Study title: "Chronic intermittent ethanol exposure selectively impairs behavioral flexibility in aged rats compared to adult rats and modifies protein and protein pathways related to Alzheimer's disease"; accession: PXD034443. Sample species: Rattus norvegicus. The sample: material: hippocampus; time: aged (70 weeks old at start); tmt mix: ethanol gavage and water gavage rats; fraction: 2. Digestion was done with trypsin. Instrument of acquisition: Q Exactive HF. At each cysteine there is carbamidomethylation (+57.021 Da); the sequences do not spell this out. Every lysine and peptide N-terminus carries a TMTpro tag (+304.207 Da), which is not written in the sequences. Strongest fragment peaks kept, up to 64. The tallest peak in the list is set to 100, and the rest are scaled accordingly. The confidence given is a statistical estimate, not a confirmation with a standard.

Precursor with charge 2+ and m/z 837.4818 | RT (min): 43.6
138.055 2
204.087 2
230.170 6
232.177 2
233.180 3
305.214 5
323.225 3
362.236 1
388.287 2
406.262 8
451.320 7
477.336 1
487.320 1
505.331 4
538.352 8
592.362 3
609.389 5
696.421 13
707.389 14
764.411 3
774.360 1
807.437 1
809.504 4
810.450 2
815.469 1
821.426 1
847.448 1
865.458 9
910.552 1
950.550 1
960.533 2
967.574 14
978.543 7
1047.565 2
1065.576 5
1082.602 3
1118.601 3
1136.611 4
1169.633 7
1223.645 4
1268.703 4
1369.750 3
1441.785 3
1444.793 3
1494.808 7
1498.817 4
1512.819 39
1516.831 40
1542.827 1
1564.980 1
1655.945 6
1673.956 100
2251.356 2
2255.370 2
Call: TVSDGTISASK
Match confidence: confident
Formula: C59[13C]14H126N14[15N]4O25 | Calculated monoisotopic mass: 1672.9493 Da | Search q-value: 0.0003 | Precursor neutral mass: 1672.949 Da
Ions assigned:
138.055 2 unassigned
204.087 2 unassigned
230.170 6 unassigned
232.177 2 unassigned
233.180 3 unassigned
305.214 5 tag ion
323.225 3 unassigned
362.236 1 unassigned
388.287 2 unassigned
406.262 8 b1
451.320 7 y1
477.336 1 a2
487.320 1 b2-18
505.331 4 b2
538.352 8 y2
592.362 3 b3
609.389 5 y3
696.421 13 y4
707.389 14 b4
764.411 3 b5
774.360 1 unassigned
807.437 1 unassigned
809.504 4 y5
810.450 2 unassigned
815.469 1 unassigned
821.426 1 unassigned
847.448 1 b6-18
865.458 9 b6
910.552 1 y6
950.550 1 y7-17
960.533 2 b7-18
967.574 14 y7
978.543 7 b7
1047.565 2 b8-18
1065.576 5 b8
1082.602 3 y8
1118.601 3 b9-18
1136.611 4 b9
1169.633 7 y9
1223.645 4 b10
1268.703 4 y10
1369.750 3 unassigned
1441.785 3 unassigned
1444.793 3 unassigned
1494.808 7 unassigned
1498.817 4 unassigned
1512.819 39 unassigned
1516.831 40 unassigned
1542.827 1 unassigned
1564.980 1 unassigned
1655.945 6 unassigned
1673.956 100 parent
2251.356 2 unassigned
2255.370 2 unassigned